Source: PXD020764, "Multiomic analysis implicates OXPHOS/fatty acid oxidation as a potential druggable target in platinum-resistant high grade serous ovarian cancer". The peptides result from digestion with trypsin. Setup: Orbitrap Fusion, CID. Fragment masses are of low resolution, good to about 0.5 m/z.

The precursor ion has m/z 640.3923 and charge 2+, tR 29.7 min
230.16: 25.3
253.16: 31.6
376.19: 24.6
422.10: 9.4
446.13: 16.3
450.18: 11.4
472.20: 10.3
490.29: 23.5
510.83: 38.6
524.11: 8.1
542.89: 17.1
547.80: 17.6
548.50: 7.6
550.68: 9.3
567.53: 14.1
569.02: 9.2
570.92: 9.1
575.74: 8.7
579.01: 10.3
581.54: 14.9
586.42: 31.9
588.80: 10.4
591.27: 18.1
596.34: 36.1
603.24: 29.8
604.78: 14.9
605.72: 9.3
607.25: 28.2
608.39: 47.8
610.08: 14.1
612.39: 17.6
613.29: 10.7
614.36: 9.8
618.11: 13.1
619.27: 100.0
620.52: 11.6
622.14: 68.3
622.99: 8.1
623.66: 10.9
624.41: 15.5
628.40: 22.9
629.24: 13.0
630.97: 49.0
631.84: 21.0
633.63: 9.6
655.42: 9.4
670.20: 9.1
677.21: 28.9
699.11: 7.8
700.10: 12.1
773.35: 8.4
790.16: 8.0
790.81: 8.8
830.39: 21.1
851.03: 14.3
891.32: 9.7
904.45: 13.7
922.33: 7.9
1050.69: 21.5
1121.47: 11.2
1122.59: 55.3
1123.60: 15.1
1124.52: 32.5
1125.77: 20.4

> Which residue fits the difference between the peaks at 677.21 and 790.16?
The residue matching the gap of 112.95 is leucine or isoleucine (L/I), residue mass 113.08.

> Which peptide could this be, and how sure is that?
(+229.16)-GYGK(+42.01)INK(+229.16) [99%]

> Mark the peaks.
376.19 [y1+]; 490.29 [y2+]; 603.24 [y3+]; 773.35 [y4+]; 830.39 [y5+]; 450.18 [b2+]; 677.21 [b4+]; 790.16 [b5+]; 904.45 [b6+]; 472.20 [y2-H2O+]; 422.10 [a2+]; 630.97 [precursor-H2O++]

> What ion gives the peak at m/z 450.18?
That peak, m/z 450.18, is b2+: the first 2 residues (GY), charge 1+.

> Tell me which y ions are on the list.
y1, y2, y3, y4 and y5.

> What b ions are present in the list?
b2, b4, b5 and b6.